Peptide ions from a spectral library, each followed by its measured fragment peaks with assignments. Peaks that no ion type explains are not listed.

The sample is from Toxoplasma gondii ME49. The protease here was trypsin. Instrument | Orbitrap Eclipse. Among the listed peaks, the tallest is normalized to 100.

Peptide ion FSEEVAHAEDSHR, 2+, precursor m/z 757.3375
102.055 2 imm E
110.071 7 imm H
120.081 11 imm F
175.119 17 y1
181.108 2 AH-CO internal
189.087 1 SE-CO internal
199.071 3 SE-H2O internal
207.113 8 a2
209.103 6 AH internal
217.080 3 SE internal
217.098 8 b2-H2O
229.118 2 EV internal
235.108 10 b2
241.082 3 EE-H2O internal
259.093 9 EE internal
312.178 4 y2
340.151 2 EEV-H2O internal
358.162 4 EEV internal
364.151 8 b3
382.184 2 y3-NH3
399.210 37 y3
417.186 2 y7-H2O 2+
426.192 21 y7 2+
445.195 7 SEEV internal
453.174 3 HAED internal
461.711 13 y8 2+
465.199 7 a4
475.183 6 b4-H2O
493.194 23 b4
496.226 2 y4-H2O
511.245 11 y9 2+
514.238 12 y4
566.761 6 y10-H2O 2+
574.251 4 b5-H2O
575.766 10 y10 2+
592.262 6 b5
631.281 7 y11-H2O 2+
635.300 2 a6
640.287 13 y11 2+
643.280 20 y5
645.288 3 b6-H2O
663.297 4 b6
674.798 4 y12-H2O 2+
683.803 21 y12 2+
696.310 2 y6-H2O
697.290 3 y6-NH3
714.316 59 y6
748.329 19 prec-H2O 2+
772.360 8 a7
782.350 2 b7-H2O
800.357 10 b7
833.366 3 y7-H2O
834.347 4 y7-NH3
843.398 2 a8
851.374 81 y7
853.378 1 b8-H2O
871.394 6 b8
904.397 3 y8-H2O
905.385 4 y8-NH3
922.410 100 y8
1000.433 4 b9
1004.448 1 y9-NH3
1021.478 29 y9
1115.460 11 b10
1132.510 2 y10-H2O
1150.519 14 y10
1202.496 2 b11
1261.550 2 y11-H2O
1279.564 8 y11
1311.552 2 a12
1321.536 2 b12-H2O
1339.547 3 b12
1366.592 3 y12
Certainty: 0.99

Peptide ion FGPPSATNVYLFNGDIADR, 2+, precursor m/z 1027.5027
120.081 8 imm F
127.086 6 GP-CO internal
136.076 4 imm Y
155.081 8 GP internal
175.119 32 y1
195.113 5 PP internal
205.097 4 b2
216.099 4 TN internal
256.129 5 PSA internal
264.134 10 PPS-H2O internal
273.120 4 y2-NH3
282.145 9 PPS internal
290.147 5 y2
302.150 6 b3
339.165 4 GPPS internal
353.185 7 PPSA internal
361.185 8 y3
399.205 4 b4
454.234 4 PPSAT internal
474.269 34 y4
557.280 4 b6
568.278 7 PPSATN internal
589.294 4 y5
646.318 10 y6
743.333 4 y7-NH3
760.361 21 y7
867.920 5 y16-H2O 2+
907.431 46 y8
916.456 16 y17-H2O 2+
916.943 9 y17-NH3 2+
925.459 100 y17 2+
1020.512 44 y9
1183.578 93 y10
1282.646 29 y11
1396.695 39 y12
1497.739 52 y13
1568.773 22 y14
1655.806 30 y15
1752.855 64 y16
Certainty: 0.99

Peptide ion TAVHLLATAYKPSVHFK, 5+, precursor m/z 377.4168
110.071 61 imm H
120.080 13 imm F
129.101 100 y1-H2O
130.085 6 y1-NH3
136.075 48 imm Y
145.097 33 a2
147.112 10 y1
155.081 5 b2-H2O
157.133 9 LA-CO internal
167.081 3 PS-H2O internal
173.091 12 b2
185.091 3 PS internal
185.128 6 LA internal
199.180 6 LL-CO internal
209.139 5 VH-CO internal
223.155 10 HL-CO internal
227.176 3 LL internal
237.134 23 VH internal
251.150 17 HL internal
257.139 9 HF-CO internal
266.150 4 PSV-H2O internal
276.170 4 y2-H2O
284.160 4 PSV internal
285.134 18 HF internal
292.165 13 YK internal
294.181 22 y2
306.156 3 SVH-H2O internal
308.172 38 AVH internal
324.166 7 SVH internal
350.219 20 VHL internal
357.700 11 y6 2+
364.234 7 HLL internal
391.208 4 b4-H2O
409.219 6 b4
413.232 5 y7-NH3 2+
421.257 18 AVHL internal
421.747 7 y7 2+
431.240 25 y3
435.273 5 HLLA internal
463.303 5 VHLL internal
504.294 4 b5-H2O
522.303 6 b5
530.307 6 y4
538.796 4 y9 2+
568.287 15 PSVHF internal
617.345 17 y5
635.384 4 b6
688.415 5 b7-H2O
696.380 7 y6-H2O
706.425 5 b7
714.393 90 y6
789.464 3 b8-H2O
842.488 14 y7
1005.548 6 y8
1076.585 3 y9
Certainty: 0.99